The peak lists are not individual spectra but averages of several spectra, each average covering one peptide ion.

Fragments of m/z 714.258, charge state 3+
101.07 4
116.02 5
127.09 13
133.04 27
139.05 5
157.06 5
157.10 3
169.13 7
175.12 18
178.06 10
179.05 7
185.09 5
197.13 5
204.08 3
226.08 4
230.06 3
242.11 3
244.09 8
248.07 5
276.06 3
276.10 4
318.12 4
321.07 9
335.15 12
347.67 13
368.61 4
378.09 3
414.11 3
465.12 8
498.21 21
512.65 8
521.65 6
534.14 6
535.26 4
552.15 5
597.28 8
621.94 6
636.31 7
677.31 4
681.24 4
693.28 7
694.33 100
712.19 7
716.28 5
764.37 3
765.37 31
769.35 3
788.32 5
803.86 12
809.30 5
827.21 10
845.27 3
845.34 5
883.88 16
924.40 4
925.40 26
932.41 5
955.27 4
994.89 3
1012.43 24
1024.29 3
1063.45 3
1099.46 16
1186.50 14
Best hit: C[Carbamidomethyl]C[Carbamidomethyl]GSSC[Carbamidomethyl]DQSSSC[Carbamidomethyl]APVYC[Carbamidomethyl]R
Probability correct: 0.99
Formula: C79H125N27O33S5
Calculated mass: 2139.7537 Da
Explained intensity: 68%
Organism: Homo sapiens
Residues whose order the peaks leave open: none
Fragment annotation: {"101.07": "imm Q", "133.04": "a1", "169.13": "int(PV-CO)", "175.12": "y1", "197.13": "int(PV)", "230.06": "int(SC[Carbamidomethyl]-H2O)", "244.09": "int(DQ)", "248.07": "int(SC[Carbamidomethyl])", "276.06": "int(C[Carbamidomethyl]D)", "318.12": "y2-NH3", "321.07": "b2", "335.15": "y2", "347.67": "y5 2+", "378.09": "b3", "465.12": "b4", "498.21": "y3", "534.14": "b5-H2O", "552.15": "b5", "597.28": "y4", "677.31": "y5-NH3", "694.33": "y5", "712.19": "b6", "765.37": "y6", "827.21": "b7", "925.40": "y7", "955.27": "b8", "1012.43": "y8", "1024.29": "b9-H2O", "1099.46": "y9", "1186.50": "y10"}

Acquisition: Organism(s): Homo sapiens. Dissociation method: HCD.